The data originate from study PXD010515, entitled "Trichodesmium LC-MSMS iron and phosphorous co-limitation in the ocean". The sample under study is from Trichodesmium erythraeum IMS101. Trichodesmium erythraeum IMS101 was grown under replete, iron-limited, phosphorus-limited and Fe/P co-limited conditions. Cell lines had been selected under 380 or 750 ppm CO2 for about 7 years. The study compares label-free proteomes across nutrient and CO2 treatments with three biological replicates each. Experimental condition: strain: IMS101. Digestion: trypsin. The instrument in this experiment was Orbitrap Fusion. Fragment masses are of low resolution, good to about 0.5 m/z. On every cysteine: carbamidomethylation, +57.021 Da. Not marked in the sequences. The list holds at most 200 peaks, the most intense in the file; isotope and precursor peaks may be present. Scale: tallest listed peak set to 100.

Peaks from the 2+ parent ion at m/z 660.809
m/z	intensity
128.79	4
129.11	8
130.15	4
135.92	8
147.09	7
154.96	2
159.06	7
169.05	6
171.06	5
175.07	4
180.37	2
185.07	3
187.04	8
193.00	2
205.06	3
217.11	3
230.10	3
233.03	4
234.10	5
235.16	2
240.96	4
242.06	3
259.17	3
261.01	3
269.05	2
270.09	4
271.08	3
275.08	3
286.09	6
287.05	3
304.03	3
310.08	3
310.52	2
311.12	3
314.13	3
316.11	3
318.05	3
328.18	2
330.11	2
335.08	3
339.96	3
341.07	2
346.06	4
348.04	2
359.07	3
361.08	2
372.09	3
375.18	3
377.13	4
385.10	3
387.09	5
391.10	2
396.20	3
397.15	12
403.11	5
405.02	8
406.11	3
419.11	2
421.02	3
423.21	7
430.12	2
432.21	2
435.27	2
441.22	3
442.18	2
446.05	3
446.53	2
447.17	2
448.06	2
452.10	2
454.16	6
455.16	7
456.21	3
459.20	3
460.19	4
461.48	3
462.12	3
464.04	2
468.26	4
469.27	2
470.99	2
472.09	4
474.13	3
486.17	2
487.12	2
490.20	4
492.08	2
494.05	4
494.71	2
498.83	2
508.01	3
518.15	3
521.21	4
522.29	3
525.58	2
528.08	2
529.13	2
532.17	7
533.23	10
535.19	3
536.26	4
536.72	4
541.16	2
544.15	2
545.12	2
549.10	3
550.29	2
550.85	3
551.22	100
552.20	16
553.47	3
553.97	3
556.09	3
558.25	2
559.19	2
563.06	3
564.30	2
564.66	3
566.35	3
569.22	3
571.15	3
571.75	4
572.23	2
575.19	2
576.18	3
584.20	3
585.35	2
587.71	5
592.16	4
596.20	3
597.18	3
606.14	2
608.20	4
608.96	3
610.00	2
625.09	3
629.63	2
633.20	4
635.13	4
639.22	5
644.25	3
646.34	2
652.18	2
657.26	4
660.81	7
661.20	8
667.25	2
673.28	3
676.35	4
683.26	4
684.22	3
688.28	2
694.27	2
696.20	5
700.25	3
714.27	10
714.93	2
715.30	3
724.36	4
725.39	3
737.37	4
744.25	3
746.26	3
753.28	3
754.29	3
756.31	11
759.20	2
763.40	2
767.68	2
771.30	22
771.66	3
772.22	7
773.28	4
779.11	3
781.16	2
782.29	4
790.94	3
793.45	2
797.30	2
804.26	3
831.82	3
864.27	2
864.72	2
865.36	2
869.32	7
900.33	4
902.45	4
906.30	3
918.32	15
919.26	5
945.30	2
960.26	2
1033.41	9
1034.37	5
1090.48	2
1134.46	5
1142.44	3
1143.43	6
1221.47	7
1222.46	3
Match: VSTDFGYPGSYK (confidence 98%)
Theoretical neutral mass: 1319.6034 Da; Matched intensity: 34%; Backbone bonds with an ion: 11 of 11; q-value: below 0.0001; Source protein: Uncharacterized protein (Tery_4120, Q10X96); Position in protein: 1505-1516
Ions assigned: 147.09 = y1 +K, 310.08 = y2 +Y, 397.15 = y3 +S, 454.16 = y4 +G, 551.22 = y5 +P, 714.27 = y6 +Y, 771.30 = y7 +G, 918.32 = y8 +F, 1033.41 = y9 +D, 1134.46 = y10 +T, 1221.47 = y11 +S, 187.04 = b2 +VS, 403.11 = b4 +TD, 533.23 = y5-18, 169.05 = b2-18, 270.09 = b3-18, 385.10 = b4-18, 532.17 = b5-18, 906.30 = b9-18, 159.06 = a2, 135.92 = Imm-Y, 552.20 = y5 isotope, 919.26 = y8 isotope, 1034.37 = y9 isotope, 1222.46 = y11 isotope